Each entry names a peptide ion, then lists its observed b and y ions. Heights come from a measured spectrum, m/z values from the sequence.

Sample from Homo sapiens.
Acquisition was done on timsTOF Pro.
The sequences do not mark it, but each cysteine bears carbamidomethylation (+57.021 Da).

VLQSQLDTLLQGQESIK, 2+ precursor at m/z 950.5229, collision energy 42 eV
341.218;99 [b3]
347.229;56 [y3]
428.250;95 [b4]
556.309;44 [b5]
661.352;57 [y6]
669.393;15 [b6]
784.420;30 [b7]
789.410;36 [y7]
885.468;59 [b8]
902.494;100 [y8]
1116.626;30 [y10]
1231.653;26 [y11]
1559.828;41 [y14]

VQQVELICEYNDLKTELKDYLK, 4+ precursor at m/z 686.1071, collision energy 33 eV
228.134;57 [b2]
356.193;64 [b3]
423.260;38 [y3]
455.261;100 [b4]
538.287;34 [y4]
569.329;52 [y9++]
584.304;66 [b5]
625.871;48 [y10++]
666.382;20 [y5]
683.385;28 [y11++]
697.388;31 [b6]
740.406;61 [y12++]
810.472;32 [b7]
821.938;69 [y13++]
886.459;10 [y14++]
908.509;34 [y7]
966.475;51 [y15++]
1023.017;53 [y16++]
1099.545;9 [b9]
1144.080;36 [y18++]

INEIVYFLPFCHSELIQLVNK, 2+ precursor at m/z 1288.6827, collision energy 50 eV
261.156;27 [y2]
357.177;100 [b3]
360.224;81 [y3]
470.261;54 [b4]
473.308;61 [y4]
569.329;36 [b5]
601.367;87 [y5]
732.393;62 [b6]
827.535;70 [y7]
879.461;76 [b7]
956.578;46 [y8]
992.545;60 [b8]
1584.820;20 [y13]

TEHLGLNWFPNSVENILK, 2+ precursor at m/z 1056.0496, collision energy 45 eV
231.098;51 [b2]
260.197;39 [y2]
368.156;52 [b3]
373.281;53 [y3]
481.241;21 [b4]
487.324;34 [y4]
538.262;34 [b5]
616.366;33 [y5]
651.346;51 [b6]
715.435;26 [y6]
765.389;42 [b7]
802.467;8 [y7]
916.510;22 [y8]
951.468;52 [b8]
1013.563;100 [y9]
1098.537;35 [b9]
1160.631;40 [y10]
1346.710;21 [y11]
1460.753;28 [y12]
1495.733;12 [b13]
1624.775;33 [b14]
1630.859;7 [y14]

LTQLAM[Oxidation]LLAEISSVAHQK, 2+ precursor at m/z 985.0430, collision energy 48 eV
275.171;42 [y2]
343.198;56 [b3]
412.230;100 [y3]
456.282;41 [b4]
483.267;50 [y4]
527.319;58 [b5]
582.336;27 [y5]
669.368;51 [y6]
674.354;69 [b6]
756.400;50 [y7]
787.438;30 [b7]
869.484;83 [y8]
900.522;42 [b8]
971.559;21 [b9]
998.527;41 [y9]
1069.564;79 [y10]
1100.602;30 [b10]
1182.648;82 [y11]
1213.686;37 [b11]
1295.732;44 [y12]
1300.718;23 [b12]
1442.767;42 [y13]
1513.804;9 [y14]

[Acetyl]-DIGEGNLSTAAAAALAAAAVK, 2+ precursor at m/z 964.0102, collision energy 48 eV
271.129;29 [b2]
317.218;63 [y3]
328.150;43 [b3]
388.255;35 [y4]
457.193;33 [b4]
459.293;68 [y5]
514.214;41 [b5]
530.330;39 [y6]
628.257;82 [b6]
643.414;89 [y7]
714.451;53 [y8]
741.341;100 [b7]
785.488;9 [y9]
828.373;63 [b8]
856.525;78 [y10]
927.562;36 [y11]
929.421;15 [b9]
998.599;55 [y12]
1000.458;33 [b10]
1071.495;41 [b11]
1099.647;65 [y13]
1142.532;7 [b12]
1186.679;7 [y14]
1284.607;19 [b14]
1299.763;7 [y15]
1656.891;15 [y19]

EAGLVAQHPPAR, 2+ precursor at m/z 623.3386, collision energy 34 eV
371.193;86 [b4]
440.262;92 [y4]
470.261;18 [b5]
541.298;70 [b6]
577.320;61 [y5]
705.379;69 [y6]
776.416;100 [y7]
875.485;62 [y8]
1045.590;51 [y10]
1071.558;14 [b11]

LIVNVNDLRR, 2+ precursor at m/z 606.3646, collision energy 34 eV
227.175;58 [b2]
331.220;44 [y2]
440.287;58 [b4]
444.304;91 [y3]
539.355;49 [b5]
559.331;100 [y4]
673.374;85 [y5]
768.425;51 [b7]
772.442;28 [y6]
886.485;49 [y7]
985.554;47 [y8]
1037.610;40 [b9]

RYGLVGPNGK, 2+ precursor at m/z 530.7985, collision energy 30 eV
377.193;36 [b3]
415.230;30 [y4]
472.251;68 [y5]
490.277;60 [b4]
571.320;44 [y6]
589.346;100 [b5]
646.367;74 [b6]
684.404;14 [y7]
743.420;54 [b7]
857.463;58 [b8]
914.484;13 [b9]